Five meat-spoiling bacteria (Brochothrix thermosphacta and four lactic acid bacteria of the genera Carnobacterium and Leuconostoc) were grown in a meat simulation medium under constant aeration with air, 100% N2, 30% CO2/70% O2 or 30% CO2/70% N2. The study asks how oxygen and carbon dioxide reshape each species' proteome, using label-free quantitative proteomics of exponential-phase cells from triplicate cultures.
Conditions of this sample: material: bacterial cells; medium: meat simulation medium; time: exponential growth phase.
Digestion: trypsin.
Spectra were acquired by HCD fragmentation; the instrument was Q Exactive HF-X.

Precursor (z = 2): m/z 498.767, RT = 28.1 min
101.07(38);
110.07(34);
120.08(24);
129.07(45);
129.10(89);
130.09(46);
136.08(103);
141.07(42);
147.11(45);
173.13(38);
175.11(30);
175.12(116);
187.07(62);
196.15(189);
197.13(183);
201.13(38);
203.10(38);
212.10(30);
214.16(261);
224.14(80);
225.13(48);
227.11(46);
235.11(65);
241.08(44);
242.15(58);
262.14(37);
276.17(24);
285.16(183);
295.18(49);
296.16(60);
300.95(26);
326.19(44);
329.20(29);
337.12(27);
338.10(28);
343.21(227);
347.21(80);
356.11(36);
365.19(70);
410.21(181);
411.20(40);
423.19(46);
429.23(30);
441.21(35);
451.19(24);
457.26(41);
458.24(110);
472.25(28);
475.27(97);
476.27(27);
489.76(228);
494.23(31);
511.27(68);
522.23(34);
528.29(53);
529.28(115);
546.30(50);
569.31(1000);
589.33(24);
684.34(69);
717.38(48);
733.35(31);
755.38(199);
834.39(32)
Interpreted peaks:
175.12  y_1+
343.21  y_3+
569.31  y_5+
285.16  y_5++
684.34  y_6+
755.38  y_7+
242.15  b_2+
326.19  y_3-NH3+
224.14  b_2-H2O+
225.13  b_2-NH3+
295.18  b_3-H2O+
296.16  b_3-NH3+
410.21  b_4-H2O+
411.20  b_4-NH3+
101.07  a_1+
214.16  a_2+
489.76  prec-H2O++
187.07  AD internal
227.11  PE internal
Likeliest peptide: QIADPEPAR 99%
Modified residues: none
Theoretical neutral mass: 995.5036 Da
Explained intensity: 56%
Bond coverage: 5 of 8